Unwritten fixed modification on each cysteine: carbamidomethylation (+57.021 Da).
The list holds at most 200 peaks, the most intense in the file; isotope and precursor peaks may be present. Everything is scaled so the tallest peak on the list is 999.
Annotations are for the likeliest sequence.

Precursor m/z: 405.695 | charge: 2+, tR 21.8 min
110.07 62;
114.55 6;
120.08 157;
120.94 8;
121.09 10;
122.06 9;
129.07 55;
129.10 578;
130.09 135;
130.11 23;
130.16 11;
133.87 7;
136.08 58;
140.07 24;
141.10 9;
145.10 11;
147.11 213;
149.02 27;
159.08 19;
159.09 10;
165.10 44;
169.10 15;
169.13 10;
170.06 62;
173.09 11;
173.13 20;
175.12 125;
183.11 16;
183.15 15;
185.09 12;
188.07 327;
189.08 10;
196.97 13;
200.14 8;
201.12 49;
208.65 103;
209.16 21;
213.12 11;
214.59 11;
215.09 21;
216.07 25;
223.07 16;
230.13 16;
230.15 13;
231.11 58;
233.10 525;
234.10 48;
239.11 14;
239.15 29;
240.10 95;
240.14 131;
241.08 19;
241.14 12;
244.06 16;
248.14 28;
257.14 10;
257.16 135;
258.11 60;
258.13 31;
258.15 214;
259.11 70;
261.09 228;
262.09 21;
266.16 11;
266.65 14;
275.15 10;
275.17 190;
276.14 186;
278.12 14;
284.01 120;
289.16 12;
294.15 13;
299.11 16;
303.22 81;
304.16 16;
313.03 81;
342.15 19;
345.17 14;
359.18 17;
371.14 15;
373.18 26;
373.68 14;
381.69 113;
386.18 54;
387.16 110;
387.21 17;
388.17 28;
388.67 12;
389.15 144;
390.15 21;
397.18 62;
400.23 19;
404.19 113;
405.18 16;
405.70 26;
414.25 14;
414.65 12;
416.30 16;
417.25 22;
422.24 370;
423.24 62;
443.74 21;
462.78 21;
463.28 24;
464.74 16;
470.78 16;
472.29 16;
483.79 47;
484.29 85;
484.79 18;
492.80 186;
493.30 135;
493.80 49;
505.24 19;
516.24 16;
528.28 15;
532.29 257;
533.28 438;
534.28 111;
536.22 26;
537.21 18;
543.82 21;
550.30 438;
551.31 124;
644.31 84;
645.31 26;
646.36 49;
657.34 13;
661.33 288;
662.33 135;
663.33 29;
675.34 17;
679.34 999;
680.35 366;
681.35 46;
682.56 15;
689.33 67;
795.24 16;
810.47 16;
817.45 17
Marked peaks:
120.08,imm(F)
121.09,imm(F) iso1
129.10,y1-H2O
130.09,y1-NH3
130.11,y1-H2O iso1
147.11,y1
233.10,a2
234.10,a2 iso1
240.10,internal EQ-H2O
248.14,internal QF-CO
257.16,y2-H2O
258.11,internal EQ
258.15,y2-NH3
261.09,b2
262.09,b2 iso1
275.17,y2
276.14,internal QF
371.14,b3-H2O
389.15,b3
397.18,p-NH3++
404.19,internal QFQ
405.18,internal EQF
405.70,p++
422.24,y3
423.24,y3 iso1
532.29,y4-H2O
533.28,y4-NH3
534.28,y4-NH3 iso1
536.22,b4
550.30,y4
551.31,y4 iso1
661.33,y5-H2O
679.34,y5
680.35,y5 iso1
681.35,y5 iso2
Sequence: MEQFQK (prob. 0.99)
Mods: none
Explained intensity: 64%
Protein match: Hsp90 co-chaperone Cdc37 (CDC37, Q16543)
Order not fixed by the main ion series: none

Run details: Source species: Homo sapiens. Digestion of the proteins employed trypsin. The data were collected using HCD fragmentation.